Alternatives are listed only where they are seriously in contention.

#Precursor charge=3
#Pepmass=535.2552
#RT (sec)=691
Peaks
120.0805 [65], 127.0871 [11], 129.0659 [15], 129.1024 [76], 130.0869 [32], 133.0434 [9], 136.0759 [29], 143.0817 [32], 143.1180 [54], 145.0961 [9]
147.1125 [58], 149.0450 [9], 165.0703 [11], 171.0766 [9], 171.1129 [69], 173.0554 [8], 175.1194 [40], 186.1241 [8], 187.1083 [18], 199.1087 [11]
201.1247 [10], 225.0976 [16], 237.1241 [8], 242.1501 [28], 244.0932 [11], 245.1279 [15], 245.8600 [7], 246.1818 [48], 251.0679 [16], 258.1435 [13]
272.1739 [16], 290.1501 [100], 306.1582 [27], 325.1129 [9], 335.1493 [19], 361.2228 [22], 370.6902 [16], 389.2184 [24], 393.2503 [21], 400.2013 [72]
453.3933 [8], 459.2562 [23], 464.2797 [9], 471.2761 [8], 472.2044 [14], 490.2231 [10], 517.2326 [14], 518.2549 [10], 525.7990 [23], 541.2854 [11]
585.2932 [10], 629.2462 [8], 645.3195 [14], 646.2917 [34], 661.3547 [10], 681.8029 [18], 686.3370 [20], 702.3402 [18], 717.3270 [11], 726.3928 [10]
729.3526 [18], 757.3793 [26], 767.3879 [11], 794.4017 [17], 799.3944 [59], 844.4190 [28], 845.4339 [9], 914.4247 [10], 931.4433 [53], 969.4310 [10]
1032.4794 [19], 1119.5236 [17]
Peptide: VAAAGDSTSSATLHC(cam)R, 0.99
Mods: carbamidomethylation on C15
Chemical formula: C63H106N22O25S
Precursor error: +1.1 ppm
Backbone bonds with an ion: 12 of 15
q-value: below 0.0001
Source protein: Nephrin (NPHS1, O60500)
Position in protein: 849-864
Taxon: Homo sapiens
Observed mass: 1602.744 Da
Stretches of unproven order: V1-A2, G5-D6, S7-T8
Interpreted peaks:
C(cam) immonium 133.04
a2 143.12
b2 171.11
y1 175.12
b3 242.15
int(AGD) 244.09
y2 335.15
y3 472.20
y4 585.29
y12 2+ 646.29
y13 2+ 681.80
y5 686.34
y14 2+ 717.33
y6 757.38
y7 844.42
y8-NH3 914.42
y8 931.44
y10 1119.52

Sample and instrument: Sampled organism(s): Homo sapiens. The sample: material: laser-microdissected glomeruli (FFPE kidney biopsy). Protease for the digest: trypsin.